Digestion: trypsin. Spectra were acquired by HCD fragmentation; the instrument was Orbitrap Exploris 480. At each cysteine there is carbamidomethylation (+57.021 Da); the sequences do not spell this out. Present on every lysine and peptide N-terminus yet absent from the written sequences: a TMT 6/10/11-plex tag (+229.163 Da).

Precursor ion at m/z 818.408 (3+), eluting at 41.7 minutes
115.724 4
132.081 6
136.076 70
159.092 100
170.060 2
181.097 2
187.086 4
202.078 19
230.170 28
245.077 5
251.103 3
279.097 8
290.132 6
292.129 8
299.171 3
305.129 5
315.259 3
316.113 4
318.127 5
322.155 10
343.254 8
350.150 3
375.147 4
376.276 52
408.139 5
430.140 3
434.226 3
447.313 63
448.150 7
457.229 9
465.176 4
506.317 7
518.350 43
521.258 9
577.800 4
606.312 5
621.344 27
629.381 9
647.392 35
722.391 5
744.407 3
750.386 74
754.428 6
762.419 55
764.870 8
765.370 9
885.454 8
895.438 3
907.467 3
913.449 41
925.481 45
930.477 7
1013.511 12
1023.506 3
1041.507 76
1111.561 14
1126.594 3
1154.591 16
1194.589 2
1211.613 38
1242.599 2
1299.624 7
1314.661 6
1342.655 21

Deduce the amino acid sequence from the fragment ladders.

Converting the precursor at m/z 818.408 (3+) to neutral mass gives 2452.202 Da.

Starting from water plus a proton (19.018), the y series reads from the C-terminus:
y1 376.276: +357.258 = K(+229.16)
y2 447.313: +71.037 = A
y3 518.350: +71.037 = A
y4 647.392: +129.042 = E
y5 762.419: +115.027 = D
y6 925.481: +163.062 = Y
y7 1111.561: +186.080 = W
y8 1242.599: +131.038 = M
y9 1299.624: +57.025 = G
How far from the last y ion to MH+? 1153.59 = a stretch of undetermined residues

Series: b; read from: N-terminus; start: a proton (1.007):
b1 343.254: +342.247 = L/I with the terminal +229.16
b2 506.317: +163.063 = Y
b3 621.344: +115.027 = D
b4 750.386: +129.042 = E
b5 913.449: +163.063 = Y
b6 1041.507: +128.058 = Q
b7 1154.591: +113.084 = L/I
b8 1211.613: +57.022 = G
b9 1342.655: +131.042 = M

matched_peptide = LYDEYQIGMWYDEAAK; calculated_mass = 2452.203 Da. Caveat: nothing in these steps tells L from I.

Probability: 99%
Peaks accounted for:
376.276  y1 +K
447.313  y2 +A
518.350  y3 +A
647.392  y4 +E
762.419  y5 +D
925.481  y6 +Y
1111.561  y7 +W
1242.599  y8 +M
1299.624  y9 +G
343.254  b1 +L
506.317  b2 +Y
621.344  b3 +D
750.386  b4 +E
913.449  b5 +Y
1041.507  b6 +Q
1154.591  b7 +I
1211.613  b8 +G
1342.655  b9 +M
629.381  y4-H2O
744.407  y5-H2O
907.467  y6-H2O
895.438  b5-H2O
1023.506  b6-H2O
1194.589  b8-NH3
315.259  a1
722.391  a4
885.454  a5
1013.511  a6
1126.594  a7
1314.661  a9
245.077  int. DE
251.103  int. YD-CO
279.097  int. YD
290.132  int. MW-CO
292.129  int. YQ
299.171  int. QIG
316.113  int. DEA
318.127  int. MW
322.155  int. WY-CO
350.150  int. WY
375.147  int. GMW
408.139  int. YDE
465.176  int. WYD
136.076  imm(Y)
159.092  imm(W)
230.170  tag ion